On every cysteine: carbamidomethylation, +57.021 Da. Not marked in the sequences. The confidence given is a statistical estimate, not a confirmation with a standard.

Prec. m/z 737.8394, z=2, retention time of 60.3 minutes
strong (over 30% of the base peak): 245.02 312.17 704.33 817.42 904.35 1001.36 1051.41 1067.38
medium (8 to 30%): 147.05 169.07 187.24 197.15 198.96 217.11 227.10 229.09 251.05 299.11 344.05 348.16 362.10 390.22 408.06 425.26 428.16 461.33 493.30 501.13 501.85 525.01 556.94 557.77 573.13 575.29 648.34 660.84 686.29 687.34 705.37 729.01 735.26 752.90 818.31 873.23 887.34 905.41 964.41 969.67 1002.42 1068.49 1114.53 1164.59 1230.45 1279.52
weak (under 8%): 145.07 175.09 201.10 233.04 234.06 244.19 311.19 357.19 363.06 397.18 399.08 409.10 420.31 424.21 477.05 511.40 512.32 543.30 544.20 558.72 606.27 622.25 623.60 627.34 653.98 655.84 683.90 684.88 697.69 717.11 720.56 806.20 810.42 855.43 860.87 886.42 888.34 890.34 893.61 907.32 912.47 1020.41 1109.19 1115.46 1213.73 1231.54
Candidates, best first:
  EDYYSIENINSK	0.99
Modified residues: none | Elemental formula: C64H95N15O25 | Calculated monoisotopic mass: 1473.6624 Da | Precursor error: +1.3 ppm | Matched intensity: 43% | Bond coverage: 10 of 11 | From protein: serine-type D-Ala-D-Ala carboxypeptidase (HMPREF0389_00485, D6GSC8) | Protein positions: 325-336 | Taxon: Filifactor alocis | Observed mass: 1473.664 Da | Order not fixed by the main ion series: E1-D2
Matched peaks:
904.35  y8
704.33  y6
245.02  b2
1067.38  y9
817.42  y7
348.16  y3
905.41  y8 isotope
408.06  b3
227.10  b2-H2O
705.37  y6 isotope
575.29  y5
461.33  y4
1068.49  y9 isotope
729.01  prec-H2O++
818.31  y7 isotope
687.34  y6-NH3
147.05  y1
217.11  a2 or y2-NH3
1230.45  y10
686.29  y6-H2O
234.06  y2
409.10  b3 isotope
886.42  y8-H2O
1231.54  y10 isotope
543.30  a4

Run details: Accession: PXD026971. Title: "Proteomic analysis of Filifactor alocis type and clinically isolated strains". Sample origin: Filifactor alocis. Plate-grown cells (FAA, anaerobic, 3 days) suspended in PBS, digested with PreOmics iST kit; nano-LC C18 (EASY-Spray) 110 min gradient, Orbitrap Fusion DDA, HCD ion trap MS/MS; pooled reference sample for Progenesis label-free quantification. Digestion was done with trypsin. How were the spectra acquired? On Orbitrap Fusion, using HCD. The fragment scans are low resolution (about ±0.5 m/z).